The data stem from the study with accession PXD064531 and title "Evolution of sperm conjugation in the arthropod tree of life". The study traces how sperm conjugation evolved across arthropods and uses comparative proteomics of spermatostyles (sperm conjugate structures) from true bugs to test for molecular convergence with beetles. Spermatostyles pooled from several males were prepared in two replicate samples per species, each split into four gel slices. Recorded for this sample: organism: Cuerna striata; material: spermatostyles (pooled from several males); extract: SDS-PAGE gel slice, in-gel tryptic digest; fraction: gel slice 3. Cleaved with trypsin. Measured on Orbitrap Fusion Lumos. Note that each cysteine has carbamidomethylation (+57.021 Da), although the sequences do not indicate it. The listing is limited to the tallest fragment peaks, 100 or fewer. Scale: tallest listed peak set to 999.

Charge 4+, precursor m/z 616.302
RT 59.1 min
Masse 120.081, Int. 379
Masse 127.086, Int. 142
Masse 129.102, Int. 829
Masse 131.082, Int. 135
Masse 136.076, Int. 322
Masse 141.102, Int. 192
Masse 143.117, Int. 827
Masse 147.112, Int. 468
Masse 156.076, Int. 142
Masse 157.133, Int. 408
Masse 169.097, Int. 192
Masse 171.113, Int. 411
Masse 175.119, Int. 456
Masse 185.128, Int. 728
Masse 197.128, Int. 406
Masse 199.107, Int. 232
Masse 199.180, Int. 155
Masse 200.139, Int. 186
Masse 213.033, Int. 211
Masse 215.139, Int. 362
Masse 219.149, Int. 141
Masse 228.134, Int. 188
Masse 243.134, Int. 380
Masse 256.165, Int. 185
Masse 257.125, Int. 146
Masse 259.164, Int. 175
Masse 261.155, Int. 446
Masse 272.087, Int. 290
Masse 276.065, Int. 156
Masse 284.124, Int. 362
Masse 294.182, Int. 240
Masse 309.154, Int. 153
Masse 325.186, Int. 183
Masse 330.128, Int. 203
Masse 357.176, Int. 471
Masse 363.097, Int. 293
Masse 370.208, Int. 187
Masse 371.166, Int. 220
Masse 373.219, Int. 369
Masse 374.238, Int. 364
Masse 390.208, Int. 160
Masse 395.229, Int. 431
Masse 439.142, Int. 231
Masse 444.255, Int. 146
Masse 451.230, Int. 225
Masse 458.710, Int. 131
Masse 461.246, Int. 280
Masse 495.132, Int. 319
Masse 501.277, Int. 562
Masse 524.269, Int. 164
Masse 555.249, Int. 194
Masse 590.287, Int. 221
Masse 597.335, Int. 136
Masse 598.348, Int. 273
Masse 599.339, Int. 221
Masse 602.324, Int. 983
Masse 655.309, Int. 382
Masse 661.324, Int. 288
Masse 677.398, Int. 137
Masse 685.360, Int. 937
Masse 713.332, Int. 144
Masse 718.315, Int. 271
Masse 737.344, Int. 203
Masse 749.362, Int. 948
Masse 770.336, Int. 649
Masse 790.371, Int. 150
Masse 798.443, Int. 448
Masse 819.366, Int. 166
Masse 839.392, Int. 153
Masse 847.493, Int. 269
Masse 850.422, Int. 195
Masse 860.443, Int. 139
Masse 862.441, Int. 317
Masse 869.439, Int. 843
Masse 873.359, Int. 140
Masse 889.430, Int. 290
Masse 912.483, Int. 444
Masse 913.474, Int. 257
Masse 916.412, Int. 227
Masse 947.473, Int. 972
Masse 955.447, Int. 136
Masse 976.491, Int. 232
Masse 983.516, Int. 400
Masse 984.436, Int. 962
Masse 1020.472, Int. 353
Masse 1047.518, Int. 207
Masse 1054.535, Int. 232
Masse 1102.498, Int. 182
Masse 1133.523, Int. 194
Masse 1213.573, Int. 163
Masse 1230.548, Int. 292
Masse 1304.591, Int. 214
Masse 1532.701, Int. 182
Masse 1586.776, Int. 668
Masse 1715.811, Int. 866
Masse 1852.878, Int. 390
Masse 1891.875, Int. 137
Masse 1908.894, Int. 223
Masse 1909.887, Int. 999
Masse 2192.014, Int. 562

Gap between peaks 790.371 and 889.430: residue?
The step is 99.059; valine (V) has residue mass 99.068 and matches it.

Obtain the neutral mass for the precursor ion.
Mass (neutral) 2461.179 Da, computed as (m/z − 1.00728) × 4.

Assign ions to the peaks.
175.119 (y1) | 390.208 (y3) | 461.246 (y4) | 590.287 (y5) | 661.324 (y6) | 790.371 (y7) | 889.430 (y8) | 1133.523 (y10) | 1230.548 (y11) | 737.344 (y13²⁺) | 1586.776 (y14) | 1715.811 (y15) | 1852.878 (y16) | 1909.887 (y17) | 955.447 (y17²⁺) | 171.113 (b2) | 1891.875 (y17-H2O) | 143.117 (a2) | 284.124 (internal GPE) | 330.128 (internal EAE)

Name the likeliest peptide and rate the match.
GIVGPEGHELSRPEDVEAEATNR, probability 99%
Probable co-eluting peptide: SCDVDMETFK (2+), giving 147.112 (y1) | 294.182 (y2) | 363.097 (b3) | 395.229 (y3) | 524.269 (y4) | 655.309 (y5) | 770.336 (y6) | 984.436 (y8)